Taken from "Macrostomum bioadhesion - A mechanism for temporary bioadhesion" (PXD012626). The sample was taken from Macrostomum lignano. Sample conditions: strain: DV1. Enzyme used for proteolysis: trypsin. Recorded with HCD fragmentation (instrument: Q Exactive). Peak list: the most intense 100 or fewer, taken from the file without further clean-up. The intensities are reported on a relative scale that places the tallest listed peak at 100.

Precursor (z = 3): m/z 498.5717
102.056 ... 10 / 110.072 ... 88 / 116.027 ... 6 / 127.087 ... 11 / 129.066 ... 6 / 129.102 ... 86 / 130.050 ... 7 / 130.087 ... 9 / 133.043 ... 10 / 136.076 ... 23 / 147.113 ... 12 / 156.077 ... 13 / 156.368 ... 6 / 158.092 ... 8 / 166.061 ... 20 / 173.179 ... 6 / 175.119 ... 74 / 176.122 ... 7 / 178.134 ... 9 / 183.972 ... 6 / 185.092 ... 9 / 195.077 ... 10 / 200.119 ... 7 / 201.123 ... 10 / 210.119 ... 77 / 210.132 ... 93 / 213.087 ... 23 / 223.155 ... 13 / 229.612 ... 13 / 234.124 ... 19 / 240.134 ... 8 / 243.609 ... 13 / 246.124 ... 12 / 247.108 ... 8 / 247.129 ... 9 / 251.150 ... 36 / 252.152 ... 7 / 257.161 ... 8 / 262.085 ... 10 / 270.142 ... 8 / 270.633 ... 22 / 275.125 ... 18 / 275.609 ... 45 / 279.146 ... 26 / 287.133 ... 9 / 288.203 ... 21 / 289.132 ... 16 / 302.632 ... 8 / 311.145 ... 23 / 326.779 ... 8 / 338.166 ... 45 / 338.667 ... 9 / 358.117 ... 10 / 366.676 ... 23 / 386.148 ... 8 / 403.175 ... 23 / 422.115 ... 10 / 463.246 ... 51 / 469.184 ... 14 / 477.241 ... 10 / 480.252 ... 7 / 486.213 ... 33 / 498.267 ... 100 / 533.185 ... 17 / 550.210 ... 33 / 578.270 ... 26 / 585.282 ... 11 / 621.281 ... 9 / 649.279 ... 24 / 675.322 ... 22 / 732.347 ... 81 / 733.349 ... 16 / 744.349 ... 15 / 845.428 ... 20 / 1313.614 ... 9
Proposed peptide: KC(+57.02)NM(+15.99)VLGPDC(+57.02)KR
Estimated confidence: very high
Modifications: carbamidomethylation on C2, oxidation on M4 and carbamidomethylation on C10; Chemical formula: C59H104N20O19S3; Calculated mass: 1492.6949 Da; Error: -1.1 ppm; Share of listed intensity explained: 40%; Bonds covered: 9 of 11; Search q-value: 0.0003; Order taken from the database: K1-C2, C10-K11
Annotated peaks:
imm C(cam)	133.043
y1-NH3	158.092
y1	175.119
y1 13C	176.122
b4++	275.609
b2	289.132
y5++	338.166
y5++ 13C	338.667
y6++	366.676
b3-NH3	386.148
b3	403.175
int C(+57.02)NM(+15.99)	422.115
y3	463.246
p-CH4SO+++	477.241
b4-CH4SO	486.213
b4-NH3	533.185
b4	550.210
y4	578.270
b5-CH4SO	585.282
a5	621.281
b5	649.279
y5	675.322
y6	732.347
y6 13C	733.349
b6-H2O	744.349
y7	845.428